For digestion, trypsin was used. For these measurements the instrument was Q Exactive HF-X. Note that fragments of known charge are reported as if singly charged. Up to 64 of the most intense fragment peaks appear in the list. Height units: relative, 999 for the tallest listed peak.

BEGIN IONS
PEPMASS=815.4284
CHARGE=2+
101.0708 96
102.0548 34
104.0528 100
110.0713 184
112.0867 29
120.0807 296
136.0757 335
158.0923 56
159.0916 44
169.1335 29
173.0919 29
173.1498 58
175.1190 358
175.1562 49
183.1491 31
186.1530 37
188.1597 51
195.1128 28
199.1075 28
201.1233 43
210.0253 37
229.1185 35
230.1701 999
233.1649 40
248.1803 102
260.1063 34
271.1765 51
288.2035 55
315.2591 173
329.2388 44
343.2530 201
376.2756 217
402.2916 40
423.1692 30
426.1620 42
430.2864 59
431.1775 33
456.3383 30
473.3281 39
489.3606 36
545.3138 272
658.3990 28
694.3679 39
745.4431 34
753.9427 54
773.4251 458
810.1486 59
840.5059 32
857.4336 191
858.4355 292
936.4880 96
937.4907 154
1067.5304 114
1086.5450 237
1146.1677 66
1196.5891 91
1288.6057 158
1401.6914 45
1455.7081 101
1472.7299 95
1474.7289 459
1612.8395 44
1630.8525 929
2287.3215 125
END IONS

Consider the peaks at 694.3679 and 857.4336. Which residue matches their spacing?
Observed difference: 163.0657. Matching residue: tyrosine (Y). Residue mass: 163.0633.

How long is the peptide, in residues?
11 residues.

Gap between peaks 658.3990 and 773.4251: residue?
The spacing comes out at 115.0261. That corresponds to aspartate (D), residue mass 115.0269.

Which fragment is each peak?
175.12 (y1), 288.20 (y2), 694.37 (y5), 857.43 (y6), 343.25 (b1), 430.29 (b2), 545.31 (b3), 658.40 (b4), 773.43 (b5), 936.49 (b6), 1067.53 (b7), 158.09 (y1-17), 271.18 (y2-17), 315.26 (a1), 402.29 (a2), 423.17 (int. YMQ), 431.18 (int. SDLD), 101.07 (Imm-Q), 104.05 (Imm-M), 112.09 (Imm-R-17), 120.08 (Imm-F), 136.08 (Imm-Y), 230.17 (cleaved tag)

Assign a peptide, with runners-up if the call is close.
* [TMT6plex]-LSDLDYMQFIR, almost certain

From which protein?
Small ribosomal subunit protein uS9m (MRPS9, P82933), residues 213 to 223.